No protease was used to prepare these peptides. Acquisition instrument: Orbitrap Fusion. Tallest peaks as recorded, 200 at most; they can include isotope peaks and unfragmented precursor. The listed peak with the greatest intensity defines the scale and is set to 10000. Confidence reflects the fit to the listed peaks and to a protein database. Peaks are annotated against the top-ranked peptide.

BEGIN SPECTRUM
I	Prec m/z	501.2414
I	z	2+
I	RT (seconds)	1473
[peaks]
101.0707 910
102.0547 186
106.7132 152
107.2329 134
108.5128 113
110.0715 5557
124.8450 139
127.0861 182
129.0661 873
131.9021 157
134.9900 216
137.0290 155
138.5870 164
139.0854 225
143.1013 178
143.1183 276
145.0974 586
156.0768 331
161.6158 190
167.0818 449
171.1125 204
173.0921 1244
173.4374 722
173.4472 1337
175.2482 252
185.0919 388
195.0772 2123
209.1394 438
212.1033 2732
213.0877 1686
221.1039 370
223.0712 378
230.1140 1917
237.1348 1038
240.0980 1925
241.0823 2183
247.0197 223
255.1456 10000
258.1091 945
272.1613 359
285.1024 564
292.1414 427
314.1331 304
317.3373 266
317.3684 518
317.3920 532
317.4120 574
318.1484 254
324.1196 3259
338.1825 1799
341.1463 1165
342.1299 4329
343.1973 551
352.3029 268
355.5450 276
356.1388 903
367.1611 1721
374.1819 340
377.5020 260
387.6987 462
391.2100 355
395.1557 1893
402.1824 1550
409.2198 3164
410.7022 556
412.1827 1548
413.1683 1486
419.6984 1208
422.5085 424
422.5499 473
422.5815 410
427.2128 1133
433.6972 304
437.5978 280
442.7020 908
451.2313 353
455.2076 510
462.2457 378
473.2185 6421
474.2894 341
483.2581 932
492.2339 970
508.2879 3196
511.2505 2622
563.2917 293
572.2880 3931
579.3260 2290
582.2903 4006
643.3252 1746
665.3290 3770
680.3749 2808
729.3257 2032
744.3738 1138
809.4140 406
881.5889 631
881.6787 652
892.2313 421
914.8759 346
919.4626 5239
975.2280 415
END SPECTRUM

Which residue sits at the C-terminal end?
V, that is, valine.

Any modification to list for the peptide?
Yes, it carries oxidation on M7.

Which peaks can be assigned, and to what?
255.15 = y2 +HV | 402.18 = y3 +M(ox) | 473.22 = y4 +A | 572.29 = y5 +V | 643.33 = y6 +A | 744.37 = y7 +T | 258.11 = b2 +QE | 442.70 = b8++ | 237.13 = y2-H2O | 338.18 = y3-CH4SO | 409.22 = y4-CH4SO | 455.21 = y4-H2O | 508.29 = y5-CH4SO | 579.33 = y6-CH4SO | 680.37 = y7-CH4SO | 809.41 = y8-CH4SO | 240.10 = b2-H2O | 241.08 = b2-NH3 | 341.15 = b3-H2O | 342.13 = b3-NH3 | 412.18 = b4-H2O | 413.17 = b4-NH3 | 511.25 = b5-H2O | 582.29 = b6-H2O | 729.33 = b7-H2O | 433.70 = b8-H2O++ | 101.07 = a1 | 230.11 = a2 | 492.23 = precursor-H2O++ | 143.12 = AV-CO internal | 145.10 = TA-CO internal | 171.11 = AV internal | 173.09 = TA internal | 272.16 = TAV internal | 285.10 = M(ox)H internal | 318.15 = VAM(ox) internal | 343.20 = TAVA internal | 356.14 = AM(ox)H internal | 102.05 = E immonium | 110.07 = H immonium

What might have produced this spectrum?
QETAVAM(ox)HV
Estimated probability: 99%